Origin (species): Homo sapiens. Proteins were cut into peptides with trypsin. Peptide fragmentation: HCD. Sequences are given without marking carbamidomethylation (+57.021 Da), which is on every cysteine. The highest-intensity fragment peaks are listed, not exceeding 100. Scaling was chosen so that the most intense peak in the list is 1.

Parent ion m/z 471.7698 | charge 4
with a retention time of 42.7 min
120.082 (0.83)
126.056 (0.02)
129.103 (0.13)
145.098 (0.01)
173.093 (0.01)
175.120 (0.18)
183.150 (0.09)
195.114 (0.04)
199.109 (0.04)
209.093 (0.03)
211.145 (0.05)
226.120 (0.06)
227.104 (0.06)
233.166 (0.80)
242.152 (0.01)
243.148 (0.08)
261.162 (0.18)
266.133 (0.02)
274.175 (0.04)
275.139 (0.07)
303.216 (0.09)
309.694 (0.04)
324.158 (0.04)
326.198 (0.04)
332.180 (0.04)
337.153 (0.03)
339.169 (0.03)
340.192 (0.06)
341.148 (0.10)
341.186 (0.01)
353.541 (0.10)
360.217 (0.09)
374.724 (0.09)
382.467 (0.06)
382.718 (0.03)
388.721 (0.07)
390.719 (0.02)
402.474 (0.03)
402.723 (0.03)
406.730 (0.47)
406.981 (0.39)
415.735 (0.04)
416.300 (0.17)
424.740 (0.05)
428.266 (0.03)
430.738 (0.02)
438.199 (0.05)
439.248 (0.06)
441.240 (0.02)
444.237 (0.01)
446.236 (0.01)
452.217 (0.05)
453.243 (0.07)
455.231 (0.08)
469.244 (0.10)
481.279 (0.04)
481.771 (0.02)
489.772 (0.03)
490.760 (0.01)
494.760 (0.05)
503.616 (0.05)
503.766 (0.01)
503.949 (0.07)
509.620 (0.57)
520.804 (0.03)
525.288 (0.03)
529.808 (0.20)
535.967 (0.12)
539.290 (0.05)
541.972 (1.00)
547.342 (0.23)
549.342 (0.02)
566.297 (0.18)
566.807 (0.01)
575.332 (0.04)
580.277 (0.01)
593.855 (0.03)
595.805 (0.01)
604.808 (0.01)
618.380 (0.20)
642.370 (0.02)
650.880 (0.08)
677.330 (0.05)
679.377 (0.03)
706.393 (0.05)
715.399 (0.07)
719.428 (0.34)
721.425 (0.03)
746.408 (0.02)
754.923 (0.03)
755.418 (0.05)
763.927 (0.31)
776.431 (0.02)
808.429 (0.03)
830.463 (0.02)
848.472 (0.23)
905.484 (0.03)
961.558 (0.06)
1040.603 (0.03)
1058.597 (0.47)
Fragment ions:
  175.120 y1 +R
  303.216 y2 +K
  416.300 y3 +L
  547.342 y4 +M
  274.175 y4++
  618.380 y5 +A
  309.694 y5++
  719.428 y6 +T
  360.217 y6++
  848.472 y7 +E
  424.740 y7++
  961.558 y8 +L
  481.279 y8++
  529.808 y9++ +P
  353.541 y9+++
  593.855 y10++ +K
  650.880 y11++ +N
  715.399 y12++ +E
  763.927 y13++ +P
  509.620 y13+++
  382.467 y13++++
  541.972 y14+++ +P
  406.730 y14++++
  261.162 b2 +FL
  830.463 y7-H2O
  415.735 y7-H2O++
  1040.603 y9-H2O
  520.804 y9-H2O++
  642.370 y11-NH3++
  706.393 y12-H2O++
  754.923 y13-H2O++
  755.418 y13-NH3++
  243.148 b2-H2O
  566.297 b5-H2O
  233.166 a2
  145.098 int TA-CO
  173.093 int TA
  183.150 int LP-CO
  195.114 int PP
  199.109 int PE-CO
  209.093 int PE-H2O
  211.145 int LP
  227.104 int PE
  324.158 int PPE
  341.148 int PEN
  438.199 int PPEN
  441.240 int PLET
  469.244 int PENK
  120.082 F immonium
  382.718 y13++++ isotope
  406.981 y14++++ isotope
Potential peptides: {"FLPPENKPLETAMLKR": "99%"}
Mods: none | Formula: C86H142N22O23S | Theoretical neutral mass: 1883.0339 Da | Mass error: +8.6 ppm | Share of listed intensity explained: 78% | Protein match: Breast cancer anti-estrogen resistance protein 3 (BCAR3, O75815) | Residues: 524-539 | Neutral mass: 1883.050 Da